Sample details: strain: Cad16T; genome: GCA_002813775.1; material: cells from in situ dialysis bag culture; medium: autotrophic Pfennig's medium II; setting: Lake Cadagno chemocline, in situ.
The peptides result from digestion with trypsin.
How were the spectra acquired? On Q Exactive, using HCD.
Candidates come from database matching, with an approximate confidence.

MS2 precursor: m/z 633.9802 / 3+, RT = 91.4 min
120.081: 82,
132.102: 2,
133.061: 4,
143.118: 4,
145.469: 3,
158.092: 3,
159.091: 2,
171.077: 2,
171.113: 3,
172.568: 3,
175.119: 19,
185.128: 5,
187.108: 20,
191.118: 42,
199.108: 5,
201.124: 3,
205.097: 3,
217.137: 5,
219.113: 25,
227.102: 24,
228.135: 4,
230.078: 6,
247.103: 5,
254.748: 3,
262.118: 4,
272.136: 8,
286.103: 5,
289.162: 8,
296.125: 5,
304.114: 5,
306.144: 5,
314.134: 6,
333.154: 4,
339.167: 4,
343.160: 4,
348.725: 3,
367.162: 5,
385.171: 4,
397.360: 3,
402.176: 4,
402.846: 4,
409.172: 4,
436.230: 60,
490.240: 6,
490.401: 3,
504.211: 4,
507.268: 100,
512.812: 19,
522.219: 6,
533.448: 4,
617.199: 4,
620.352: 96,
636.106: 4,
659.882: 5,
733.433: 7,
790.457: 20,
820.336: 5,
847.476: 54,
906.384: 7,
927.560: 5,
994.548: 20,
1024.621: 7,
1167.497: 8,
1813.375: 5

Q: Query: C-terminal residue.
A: Arginine, written R.

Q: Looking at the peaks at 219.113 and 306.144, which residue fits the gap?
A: The spacing of 87.031 matches serine (S), whose residue mass is 87.032.

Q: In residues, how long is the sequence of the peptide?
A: Its length is 18 residues.

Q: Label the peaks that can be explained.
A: 175.119 y1; 289.162 y2; 436.230 y3; 507.268 y4; 620.352 y5; 733.433 y6; 790.457 y7; 847.476 y8; 994.548 y9; 219.113 b2; 306.144 b3; 522.219 b5; 906.384 b9; 1167.497 b12; 158.092 y1-NH3; 272.136 y2-NH3; 490.240 y4-NH3; 504.211 b5-H2O; 191.118 a2; 143.118 int GI-CO; 171.113 int GI; 185.128 int IA; 199.108 int PE-CO; 205.097 int FG; 227.102 int PE; 228.135 int GGI; 262.118 int FN; 286.103 int STD-H2O; 296.125 int TDP-H2O; 304.114 int STD; 314.134 int TDP; 333.154 int AFN; 385.171 int PESA; 120.081 imm. F

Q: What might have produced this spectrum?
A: AFSTDPESAFGGIIAFNR
Confidence: confident
Could also be: none close

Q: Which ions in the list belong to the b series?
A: b2, b3, b5, b9 and b12.

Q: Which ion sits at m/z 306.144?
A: m/z 306.144 is assigned as b3, that is, the first 3 residues (AFS), charge 1+.